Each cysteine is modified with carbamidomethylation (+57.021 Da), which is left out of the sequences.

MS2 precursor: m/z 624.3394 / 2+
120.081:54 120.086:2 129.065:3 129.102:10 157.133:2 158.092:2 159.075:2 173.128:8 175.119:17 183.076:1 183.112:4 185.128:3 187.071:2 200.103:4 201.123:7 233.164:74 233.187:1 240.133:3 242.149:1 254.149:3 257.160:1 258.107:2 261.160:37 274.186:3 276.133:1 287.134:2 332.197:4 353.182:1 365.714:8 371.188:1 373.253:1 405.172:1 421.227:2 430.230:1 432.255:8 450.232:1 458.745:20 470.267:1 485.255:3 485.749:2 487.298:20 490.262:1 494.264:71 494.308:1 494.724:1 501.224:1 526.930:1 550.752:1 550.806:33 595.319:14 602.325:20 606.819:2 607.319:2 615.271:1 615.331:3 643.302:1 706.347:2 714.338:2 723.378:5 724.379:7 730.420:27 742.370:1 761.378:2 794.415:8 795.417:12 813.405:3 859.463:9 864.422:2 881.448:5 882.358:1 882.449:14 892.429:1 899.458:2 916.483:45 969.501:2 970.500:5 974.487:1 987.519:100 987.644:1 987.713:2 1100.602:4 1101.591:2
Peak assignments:
imm. F	120.081
internal-AG	129.065
internal-LA-CO	157.133
y1-NH3	158.092
internal-GE-CO	159.075
y1	175.119
internal-LA	185.128
internal-GE	187.071
a2	233.164
internal-LAG	242.149
y2-NH3	257.160
internal-AGE	258.107
b2	261.160
y2	274.186
b3	332.197
y6(2+)	365.714
y3	373.253
y7-H2O(2+)	421.227
y7(2+)	430.230
y8-NH3(2+)	450.232
y8(2+)	458.745
y4-NH3	470.267
y9-H2O(2+)	485.255
y9-NH3(2+)	485.749
y4	487.298
y9(2+)	494.264
y10(2+)	550.806
y5	602.325
parent-H2O(2+)	615.331
y6	730.420
b7	761.378
y7	859.463
y8-NH3	899.458
y8	916.483
y9-H2O	969.501
y9-NH3	970.500
b9	974.487
y9	987.519
y10	1100.602
Best match: FLAGEKDNVVR
Probability: 99%
Calculated mass: 1246.6670 Da
Cleavages seen: 10 of 10
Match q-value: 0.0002
Observed mass: 1246.664 Da

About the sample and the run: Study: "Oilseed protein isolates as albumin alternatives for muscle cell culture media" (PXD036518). The sample: organism: Glycine max; material: soybean protein isolate; extract: alkaline extraction, acid precipitation, soluble at pH 7.2, ultrafiltration 3 kDa. The protease here was trypsin. Setup: Orbitrap Exploris 480, HCD.